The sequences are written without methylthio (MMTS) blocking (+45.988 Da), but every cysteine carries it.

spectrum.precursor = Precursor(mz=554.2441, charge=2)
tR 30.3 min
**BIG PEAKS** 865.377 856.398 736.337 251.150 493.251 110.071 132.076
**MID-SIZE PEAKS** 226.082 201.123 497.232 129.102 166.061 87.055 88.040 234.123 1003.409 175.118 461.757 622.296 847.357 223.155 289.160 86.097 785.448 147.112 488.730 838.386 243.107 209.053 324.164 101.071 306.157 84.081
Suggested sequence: NQENEGFNR (0.99)
Modifications: none
Theoretical neutral mass: 1106.4741 Da
Backbone bonds with an ion: 6 of 8
Protein: Exocyst complex component SEC8 (SEC8, P32855)
Protein's organism: Saccharomyces cerevisiae
Stretches of unproven order: N1-Q2, G6-F7
Peak labels: y7 at 865.38 | y6 at 736.34 | y4 at 493.25 | b2-NH3 at 226.08 | a1 at 87.06 | y1 at 175.12 | y5 at 622.30 | y7-H2O at 847.36 | y2 at 289.16 | b2 at 243.11 | Q immonium at 101.07

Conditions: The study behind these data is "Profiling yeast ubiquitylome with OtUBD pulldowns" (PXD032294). The sample originates from Saccharomyces cerevisiae. Proteins were digested with trypsin. Acquisition was done on Q Exactive.